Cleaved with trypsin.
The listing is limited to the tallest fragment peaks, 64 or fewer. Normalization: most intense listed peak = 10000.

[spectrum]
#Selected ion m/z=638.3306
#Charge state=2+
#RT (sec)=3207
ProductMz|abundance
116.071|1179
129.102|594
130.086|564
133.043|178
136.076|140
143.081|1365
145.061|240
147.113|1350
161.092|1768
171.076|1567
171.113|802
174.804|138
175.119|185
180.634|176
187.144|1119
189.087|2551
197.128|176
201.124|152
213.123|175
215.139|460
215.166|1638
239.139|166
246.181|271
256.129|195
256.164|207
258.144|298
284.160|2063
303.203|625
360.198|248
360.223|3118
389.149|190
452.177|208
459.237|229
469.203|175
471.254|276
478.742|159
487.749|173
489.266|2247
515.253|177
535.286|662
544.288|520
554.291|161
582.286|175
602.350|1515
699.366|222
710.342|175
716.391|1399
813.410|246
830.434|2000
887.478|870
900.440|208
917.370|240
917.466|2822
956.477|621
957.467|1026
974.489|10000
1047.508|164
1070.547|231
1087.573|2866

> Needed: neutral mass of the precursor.
Evaluating 2 × (m/z − 1.00728) gives 1274.647 Da.

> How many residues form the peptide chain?
13 amino acid residues.

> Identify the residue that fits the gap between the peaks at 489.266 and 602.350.
The residue mass of leucine or isoleucine (L/I) is 113.084, which matches the gap of 113.084.

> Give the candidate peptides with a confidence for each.
1. STLGSNNLEGGVK 99%

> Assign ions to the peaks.
147.113 is y1 | 246.181 is y2 | 303.203 is y3 | 360.223 is y4 | 489.266 is y5 | 602.350 is y6 | 716.391 is y7 | 830.434 is y8 | 917.466 is y9 | 459.237 is y9^2 | 974.489 is y10 | 487.749 is y10^2 | 1087.573 is y11 | 544.288 is y11^2 | 189.087 is b2 | 129.102 is y1-H2O | 130.086 is y1-NH3 | 471.254 is y5-H2O | 699.366 is y7-NH3 | 813.410 is y8-NH3 | 900.440 is y9-NH3 | 956.477 is y10-H2O | 957.467 is y10-NH3 | 478.742 is y10-H2O^2 | 1070.547 is y11-NH3 | 535.286 is y11-H2O^2 | 171.076 is b2-H2O | 284.160 is b3-H2O | 161.092 is a2 | 145.061 is GS internal | 171.113 is LG internal | 187.144 is TL-CO internal | 197.128 is TL-H2O internal | 215.139 is TL internal | 258.144 is LGS internal

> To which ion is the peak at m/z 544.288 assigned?
The ion at m/z 544.288 is y11^2, corresponding to the last 11 residues (LGSNNLEGGVK), charge 2+.

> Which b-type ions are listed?
b2.

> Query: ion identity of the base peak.
The identity of the m/z 974.489 peak is y10: the last 10 residues (GSNNLEGGVK), charge 1+.

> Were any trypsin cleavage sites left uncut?
There are none.